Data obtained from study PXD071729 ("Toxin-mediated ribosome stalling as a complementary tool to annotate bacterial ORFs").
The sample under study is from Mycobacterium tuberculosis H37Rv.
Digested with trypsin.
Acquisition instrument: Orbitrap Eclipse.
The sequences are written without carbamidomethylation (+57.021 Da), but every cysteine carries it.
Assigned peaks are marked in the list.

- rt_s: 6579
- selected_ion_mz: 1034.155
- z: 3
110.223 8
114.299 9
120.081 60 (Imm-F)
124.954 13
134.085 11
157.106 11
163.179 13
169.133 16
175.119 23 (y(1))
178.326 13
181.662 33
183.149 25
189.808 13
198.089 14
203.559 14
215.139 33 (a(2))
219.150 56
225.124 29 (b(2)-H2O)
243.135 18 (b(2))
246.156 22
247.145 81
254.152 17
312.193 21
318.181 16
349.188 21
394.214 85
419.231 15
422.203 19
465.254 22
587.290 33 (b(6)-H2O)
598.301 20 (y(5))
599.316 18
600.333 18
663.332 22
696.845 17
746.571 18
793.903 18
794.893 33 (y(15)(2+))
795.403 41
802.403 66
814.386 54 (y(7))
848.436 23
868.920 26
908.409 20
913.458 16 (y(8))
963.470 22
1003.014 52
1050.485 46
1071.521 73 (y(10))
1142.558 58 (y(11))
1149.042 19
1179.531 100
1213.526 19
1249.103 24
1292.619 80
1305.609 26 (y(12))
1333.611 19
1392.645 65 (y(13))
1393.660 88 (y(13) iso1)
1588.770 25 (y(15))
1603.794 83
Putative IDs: {"ELGASFAEFGGWLM[Oxidation]PVSYAGTVSEHNATR": 0.90}
Modifications: oxidation on M14
Protein: Aminomethyltransferase (gcvT, P9WN51)
Location: 18-46
Species: Mycobacterium tuberculosis
Measured neutral mass: 3099.443 Da
Order not shown by the fragments: E1-L2, G3-M14, P15-V16, G20-T21, S23-E24, H25-T28